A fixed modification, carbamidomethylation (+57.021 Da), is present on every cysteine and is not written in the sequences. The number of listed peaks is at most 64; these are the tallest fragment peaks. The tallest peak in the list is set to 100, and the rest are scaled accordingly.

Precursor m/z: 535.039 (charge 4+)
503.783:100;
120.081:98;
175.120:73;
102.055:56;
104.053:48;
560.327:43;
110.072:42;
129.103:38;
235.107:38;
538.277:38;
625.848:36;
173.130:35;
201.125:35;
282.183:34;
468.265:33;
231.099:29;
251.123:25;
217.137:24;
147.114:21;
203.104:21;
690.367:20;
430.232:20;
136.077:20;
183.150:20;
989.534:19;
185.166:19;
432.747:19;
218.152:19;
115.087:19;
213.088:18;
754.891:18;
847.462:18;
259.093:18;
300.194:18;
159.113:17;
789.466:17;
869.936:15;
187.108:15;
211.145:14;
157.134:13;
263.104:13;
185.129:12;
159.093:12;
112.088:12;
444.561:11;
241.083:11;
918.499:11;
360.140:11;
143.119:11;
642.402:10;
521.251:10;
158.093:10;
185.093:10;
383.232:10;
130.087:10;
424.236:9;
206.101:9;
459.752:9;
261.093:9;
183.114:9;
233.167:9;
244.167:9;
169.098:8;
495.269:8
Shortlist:
1. VSLVTEEEMIAAGLRPHER | 99%
Modified residues: none | Matched intensity: 66% | Bond coverage: 12 of 18 | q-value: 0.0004 | Taxon: Clonorchis sinensis | Observed mass: 2136.127 Da | Stretches of unproven order: V1-S2, T5-E6, G13-R15, P16-E18
Explained peaks: {"102.055": "imm. E", "104.053": "imm. M", "110.072": "imm. H", "112.088": "imm. R-NH3", "157.134": "int. IA-CO", "158.093": "y1-NH3", "159.113": "a2", "169.098": "b2-H2O", "173.130": "int. SL-CO", "175.120": "y1", "183.114": "int. SL-H2O", "185.129": "int. IA", "187.108": "b2", "201.125": "int. SL", "203.104": "int. TE-CO", "213.088": "int. TE-H2O", "231.099": "int. TE", "241.083": "int. EE-H2O", "259.093": "int. EE", "261.093": "int. EM", "282.183": "b3-H2O", "300.194": "b3", "360.140": "int. TEE", "424.236": "y7-NH3^2+", "432.747": "y7^2+", "459.752": "y8-NH3^2+", "468.265": "y8^2+", "495.269": "y9-NH3^2+", "503.783": "y9^2+", "521.251": "y4-NH3", "538.277": "y4", "560.327": "y10^2+", "625.848": "y11^2+", "690.367": "y12^2+", "754.891": "y13^2+", "847.462": "y7-NH3", "869.936": "y15^2+", "918.499": "y8-NH3", "989.534": "y9-NH3"}

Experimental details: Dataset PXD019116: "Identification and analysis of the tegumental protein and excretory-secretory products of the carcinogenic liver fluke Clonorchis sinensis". Species listed for the study: Rattus norvegicus and Clonorchis sinensis. Sample conditions: time: adult stage. The peptides come from proteins digested with trypsin. Data were collected on LTQ Orbitrap Elite.